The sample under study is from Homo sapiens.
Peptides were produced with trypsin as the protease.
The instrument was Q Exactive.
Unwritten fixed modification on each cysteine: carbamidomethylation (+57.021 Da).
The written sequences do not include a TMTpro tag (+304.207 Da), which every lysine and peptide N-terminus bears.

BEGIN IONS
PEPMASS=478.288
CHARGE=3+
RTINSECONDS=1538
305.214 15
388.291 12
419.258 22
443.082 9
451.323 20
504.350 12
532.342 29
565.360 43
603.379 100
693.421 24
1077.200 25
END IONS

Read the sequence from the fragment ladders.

The precursor appears at m/z 478.288 with charge 3+; its neutral mass is 1431.842 Da.

y-ion ladder, read starting at the C-terminus, from H2O plus a proton (19.018):
y1 451.323: +432.305 = K(+304.21)
y2 565.360: +114.037 = N
y3 693.421: +128.061 = Q
Intact peptide (MH+) less the final y ion: 739.43 = an unresolved gap

b series, read from the N-terminus, starting from a proton (1.007):
b1 419.258: +418.251 = N with the terminal +304.21
b2 532.342: +113.084 = L/I
b3 603.379: +71.037 = A

b 603.379 plus y 693.421 differs from the neutral mass plus two protons by 137.06 = H

Result: NIAHQNK, 1431.844 Da (calculated). The masses do not tell L from I, so that choice is not read from the ladders.

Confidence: firm
Fragment matches: 305.214 intact tag | 419.258 b1 | 451.323 y1 | 504.350 a2 | 532.342 b2 | 565.360 y2 | 603.379 b3 | 693.421 y3